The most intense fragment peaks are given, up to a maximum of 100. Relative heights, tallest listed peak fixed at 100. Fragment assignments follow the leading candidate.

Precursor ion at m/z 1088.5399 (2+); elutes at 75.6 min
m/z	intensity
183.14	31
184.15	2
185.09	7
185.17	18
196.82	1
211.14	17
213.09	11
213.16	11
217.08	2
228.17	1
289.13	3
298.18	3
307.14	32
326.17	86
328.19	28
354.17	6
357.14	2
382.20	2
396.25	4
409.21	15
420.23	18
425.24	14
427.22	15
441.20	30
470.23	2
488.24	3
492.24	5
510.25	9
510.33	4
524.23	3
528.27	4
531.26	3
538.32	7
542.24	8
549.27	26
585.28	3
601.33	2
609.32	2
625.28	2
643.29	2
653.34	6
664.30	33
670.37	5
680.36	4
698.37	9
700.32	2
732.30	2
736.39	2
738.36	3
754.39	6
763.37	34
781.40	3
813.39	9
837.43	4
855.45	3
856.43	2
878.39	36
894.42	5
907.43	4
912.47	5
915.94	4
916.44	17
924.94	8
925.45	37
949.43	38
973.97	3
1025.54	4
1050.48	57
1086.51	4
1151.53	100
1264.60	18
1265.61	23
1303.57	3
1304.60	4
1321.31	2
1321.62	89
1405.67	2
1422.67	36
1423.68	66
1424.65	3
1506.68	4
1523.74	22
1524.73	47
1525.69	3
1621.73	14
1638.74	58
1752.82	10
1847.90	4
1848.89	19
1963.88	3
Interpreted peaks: y2 +C[+57.0215]K = 307.14 | y3 +L = 420.23 | y4 +E = 549.27 | y5 +D = 664.30 | y6 +V = 763.37 | y7 +D = 878.39 | y8 +A = 949.43 | y9 +T = 1050.48 | y10 +T = 1151.53 | y11 +L = 1264.60 | y12 +G = 1321.62 | y13 +T = 1422.67 | y14 +T = 1523.74 | y15 +D = 1638.74 | y17 +PI = 1848.89 | y17 2+ = 924.94 | b2 +VL = 213.16 | b3 +D = 328.19 | b4 +P = 425.24 | b5 +I = 538.32 | b6 +D = 653.34 | b7 +T = 754.39 | b8 +T = 855.45 | b9 +G = 912.47 | b10 +L = 1025.54 | y2-H2O = 289.13 | y4-H2O = 531.26 | y12-NH3 = 1304.60 | y13-NH3 = 1405.67 | y14-NH3 = 1506.68 | y15-NH3 = 1621.73 | y17-H2O 2+ = 915.94 | y17-NH3 2+ = 916.44 | b7-H2O = 736.39 | b8-H2O = 837.43 | a2 = 185.17 | a5 = 510.33 | internal DP-CO = 185.09 | internal PI = 211.14 | internal DP = 213.09 | internal DT = 217.08 | internal LDP = 326.17 | internal PIDT = 427.22 | internal DPID = 441.20 | internal PIDTT = 528.27 | y11 M+1 = 1265.61
Candidates, best first:
#1 VLDPIDTTGLTTADVDELC[+57.0215]K - 0.99
PTMs: carbamidomethylation on C19
Mass error: +1.6 ppm
Observed mass: 2175.065 Da
Residues the ladder does not order: V1-L2, C19-K20

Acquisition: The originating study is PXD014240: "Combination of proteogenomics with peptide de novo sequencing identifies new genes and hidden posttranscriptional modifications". The sample was sourced from Sordaria macrospora. The protease used was trypsin.